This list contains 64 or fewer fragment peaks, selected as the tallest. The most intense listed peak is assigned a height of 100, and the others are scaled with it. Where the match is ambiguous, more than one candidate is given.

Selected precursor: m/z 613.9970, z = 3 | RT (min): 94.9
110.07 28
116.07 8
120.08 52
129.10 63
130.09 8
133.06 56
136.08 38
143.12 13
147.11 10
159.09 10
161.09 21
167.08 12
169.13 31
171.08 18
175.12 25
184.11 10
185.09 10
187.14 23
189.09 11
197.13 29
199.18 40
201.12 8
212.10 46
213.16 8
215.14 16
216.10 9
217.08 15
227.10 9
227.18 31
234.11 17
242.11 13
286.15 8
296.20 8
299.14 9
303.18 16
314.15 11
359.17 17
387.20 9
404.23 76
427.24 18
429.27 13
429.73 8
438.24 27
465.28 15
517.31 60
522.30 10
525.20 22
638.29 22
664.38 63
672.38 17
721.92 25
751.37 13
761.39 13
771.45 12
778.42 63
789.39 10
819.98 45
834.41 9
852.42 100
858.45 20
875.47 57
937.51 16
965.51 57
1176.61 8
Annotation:
175.12,y1 +R
303.18,y3 +GA
404.23,y4 +T
517.31,y5 +I
664.38,y6 +F
778.42,y7 +N
875.47,y8 +P
438.24,y8²⁺
215.14,b2 +TI
465.28,b4 +LH
522.30,b5 +G
852.42,b9
965.51,b10 +L
1176.61,b12 +PN
286.15,y3-NH3
387.20,y4-NH3
761.39,y7-NH3
858.45,y8-NH3
429.73,y8-NH3²⁺
197.13,b2-H2O
834.41,b9-H2O
187.14,a2
937.51,a10
184.11,internal-PN-CO
199.18,internal-IL-CO
212.10,internal-PN
216.10,internal-GGT
227.18,internal-IL
359.17,internal-PNF
110.07,Imm-H
120.08,Imm-F
Interpretation: TILHGGTGDLPNFITGAR
Probability correct: 0.99
Other candidates: n/a
Formula: C81H130N24O25 | Matched intensity: 61% | Cleavages seen: 11 of 17 | Organism: Bos taurus | Precursor neutral mass: 1838.969 Da | Residues whose order the peaks leave open: T1-I2, L3-H4, G6-D9, G16-A17

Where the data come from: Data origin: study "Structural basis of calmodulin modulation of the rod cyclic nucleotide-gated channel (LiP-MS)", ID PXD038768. Organism: Bos taurus. Rod outer segments in LiP buffer, calmodulin titration, 5 min proteinase K or water, boiled, deoxycholate, TCEP/iodoacetamide, trypsin/Lys-C, C18 cleanup; Easy-nLC 1200 C18 120 min gradient, Orbitrap Exploris 480, 41-window DIA; pooled DDA for library. Sample details: material: rod outer segment membranes. Cleaved with trypsin. Data were collected with HCD fragmentation on Orbitrap Exploris 480.